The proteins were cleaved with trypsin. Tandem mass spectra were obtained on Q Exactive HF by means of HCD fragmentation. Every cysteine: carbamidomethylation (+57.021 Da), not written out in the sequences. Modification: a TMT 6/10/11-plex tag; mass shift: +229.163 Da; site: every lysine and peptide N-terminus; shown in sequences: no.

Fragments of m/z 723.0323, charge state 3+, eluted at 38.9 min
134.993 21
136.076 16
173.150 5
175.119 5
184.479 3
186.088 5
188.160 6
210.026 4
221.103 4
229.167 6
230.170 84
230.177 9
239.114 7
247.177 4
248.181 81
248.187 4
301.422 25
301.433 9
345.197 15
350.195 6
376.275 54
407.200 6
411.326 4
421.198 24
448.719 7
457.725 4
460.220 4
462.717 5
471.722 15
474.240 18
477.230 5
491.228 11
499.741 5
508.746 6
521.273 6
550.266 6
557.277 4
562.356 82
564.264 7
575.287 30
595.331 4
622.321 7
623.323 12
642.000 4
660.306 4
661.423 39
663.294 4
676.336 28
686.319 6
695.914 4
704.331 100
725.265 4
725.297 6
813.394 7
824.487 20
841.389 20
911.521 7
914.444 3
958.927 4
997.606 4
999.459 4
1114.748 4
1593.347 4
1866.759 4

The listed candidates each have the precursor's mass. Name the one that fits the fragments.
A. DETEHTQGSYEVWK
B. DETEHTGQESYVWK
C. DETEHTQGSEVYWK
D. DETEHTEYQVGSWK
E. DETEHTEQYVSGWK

Answer: B
Count the b and y ions that match: 11 for A, 14 for B, 11 for C, 9 for D and 9 for E.

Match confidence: 99%
Peak annotations:
136.076 → immonium Y
186.088 → GQ internal
221.103 → HT-18 internal
230.170 → tag ion
239.114 → HT internal
345.197 → b1
376.275 → y1
421.198 → b5^2+
462.717 → b6-18^2+
471.722 → b6^2+
474.240 → b2
491.228 → b7-18^2+
557.277 → b3-18
562.356 → y2
564.264 → b8^2+
575.287 → b3
661.423 → y3
663.294 → b10-18^2+
676.336 → a4
686.319 → b4-18
704.331 → b4
813.394 → a5
824.487 → y4
841.389 → b5
911.521 → y5
999.459 → b7